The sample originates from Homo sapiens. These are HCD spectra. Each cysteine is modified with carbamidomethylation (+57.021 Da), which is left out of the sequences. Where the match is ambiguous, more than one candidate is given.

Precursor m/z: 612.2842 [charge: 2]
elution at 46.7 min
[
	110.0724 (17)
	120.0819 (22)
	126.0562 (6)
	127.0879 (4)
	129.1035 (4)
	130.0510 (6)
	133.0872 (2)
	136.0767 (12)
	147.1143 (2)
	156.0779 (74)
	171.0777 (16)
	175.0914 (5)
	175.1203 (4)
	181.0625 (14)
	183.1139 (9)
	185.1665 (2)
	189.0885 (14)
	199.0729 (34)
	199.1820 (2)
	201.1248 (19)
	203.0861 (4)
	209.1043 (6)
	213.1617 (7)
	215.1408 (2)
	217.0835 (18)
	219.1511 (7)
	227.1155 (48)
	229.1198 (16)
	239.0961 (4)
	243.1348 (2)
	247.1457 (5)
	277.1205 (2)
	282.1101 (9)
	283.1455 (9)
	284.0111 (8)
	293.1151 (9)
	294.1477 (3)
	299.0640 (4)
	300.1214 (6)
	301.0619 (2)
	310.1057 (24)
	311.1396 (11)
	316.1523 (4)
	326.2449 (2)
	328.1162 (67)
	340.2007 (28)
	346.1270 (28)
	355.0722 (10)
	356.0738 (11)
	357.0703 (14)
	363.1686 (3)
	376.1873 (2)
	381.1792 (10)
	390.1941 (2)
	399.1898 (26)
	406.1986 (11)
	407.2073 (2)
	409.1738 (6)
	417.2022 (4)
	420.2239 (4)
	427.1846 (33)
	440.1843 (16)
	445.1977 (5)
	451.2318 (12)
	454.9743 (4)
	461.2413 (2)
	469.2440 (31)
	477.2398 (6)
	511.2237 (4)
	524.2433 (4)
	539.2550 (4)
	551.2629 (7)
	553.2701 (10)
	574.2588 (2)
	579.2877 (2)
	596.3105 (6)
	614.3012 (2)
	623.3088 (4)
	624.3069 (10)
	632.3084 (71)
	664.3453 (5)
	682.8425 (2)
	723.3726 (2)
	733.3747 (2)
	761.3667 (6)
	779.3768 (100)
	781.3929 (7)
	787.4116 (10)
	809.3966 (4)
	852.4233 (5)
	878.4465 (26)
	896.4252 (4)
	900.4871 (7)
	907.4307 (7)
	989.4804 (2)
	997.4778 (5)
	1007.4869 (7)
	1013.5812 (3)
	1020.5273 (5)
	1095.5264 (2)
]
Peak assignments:
y1: 156.0779
y2: 227.1155
y3: 340.2007
y4: 469.2440
y5: 632.3084
y6: 779.3768
y6(2+): 390.1941
y7: 878.4465
y8: 1007.4869
b2: 217.0835
b3: 346.1270
b4: 445.1977
y2-H2O: 209.1043
y4-H2O: 451.2318
y5-H2O: 614.3012
y6-H2O: 761.3667
y8-H2O: 989.4804
b2-H2O: 199.0729
b3-H2O: 328.1162
b4-H2O: 427.1846
b5-H2O: 574.2588
a2: 189.0885
a4: 417.2022
int EV-CO: 201.1248
int EL-CO: 215.1408
int VF-CO: 219.1511
int EV: 229.1198
int EL: 243.1348
int VF: 247.1457
int FY-CO: 283.1455
int YE: 293.1151
int FY: 311.1396
int SEV: 316.1523
int EVF: 376.1873
int YEL: 406.1986
int FYE: 440.1843
int YELA: 477.2398
int EVFY: 539.2550
int FYEL: 553.2701
immonium H: 110.0724
immonium F: 120.0819
immonium Y: 136.0767
Proposed sequence: ESEVFYELAH [0.99]
PTMs: none
Precursor error: +2.6 ppm
Explained intensity: 70%
Order taken from the database: E1-S2